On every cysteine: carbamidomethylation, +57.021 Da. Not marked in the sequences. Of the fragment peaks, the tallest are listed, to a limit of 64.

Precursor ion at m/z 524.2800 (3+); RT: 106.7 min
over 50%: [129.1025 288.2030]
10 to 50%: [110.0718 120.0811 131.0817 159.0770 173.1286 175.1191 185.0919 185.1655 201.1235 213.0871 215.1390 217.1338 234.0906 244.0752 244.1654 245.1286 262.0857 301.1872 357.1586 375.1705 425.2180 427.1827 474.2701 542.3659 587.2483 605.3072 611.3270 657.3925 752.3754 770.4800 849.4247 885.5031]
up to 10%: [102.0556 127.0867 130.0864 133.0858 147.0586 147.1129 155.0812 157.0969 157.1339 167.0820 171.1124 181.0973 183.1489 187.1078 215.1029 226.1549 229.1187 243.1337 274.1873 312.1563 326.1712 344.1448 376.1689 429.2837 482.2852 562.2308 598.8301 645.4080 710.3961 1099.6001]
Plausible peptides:
1. (carb)-MSLPDVDLDLKGPK (90%)
Theoretical neutral mass: 1569.8072 Da
Precursor error: +6.9 ppm
Matched intensity: 34%
Bonds covered: 12 of 13
Source protein: Neuroblast differentiation-associated protein AHNAK (AHNAK, Q09666)
Residues: 1067-1080
Protein's organism: Homo sapiens
Precursor neutral mass: 1569.818 Da
Residues the ladder does not order: M1-S2
Identified fragments: y1-H2O at 129.1025; y1-NH3 at 130.0864; a1 at 147.0586; y1 at 147.1129; y2-H2O at 226.1549; a2 at 234.0906; b2-H2O at 244.0752; y2 at 244.1654; b2 at 262.0857; y3 at 301.1872; PDV internal at 312.1563; LPD internal at 326.1712; DLD internal at 344.1448; b3-H2O at 357.1586; b3 at 375.1705; PDVD internal at 427.1827; y4 at 429.2837; y5 at 542.3659; b5 at 587.2483; y11(2+) at 598.8301; y6 at 657.3925; y7 at 770.4800; y8 at 885.5031; y10 at 1099.6001

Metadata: The sample was sourced from Homo sapiens. Experimental condition: material: peripheral blood mononuclear cells; treatment: inflammatory stimulation plus dexamethasone; extract: nuclear proteins; method: Q Exactive LC-MS/MS. Digestion of the proteins employed trypsin. Ions fragmented via HCD.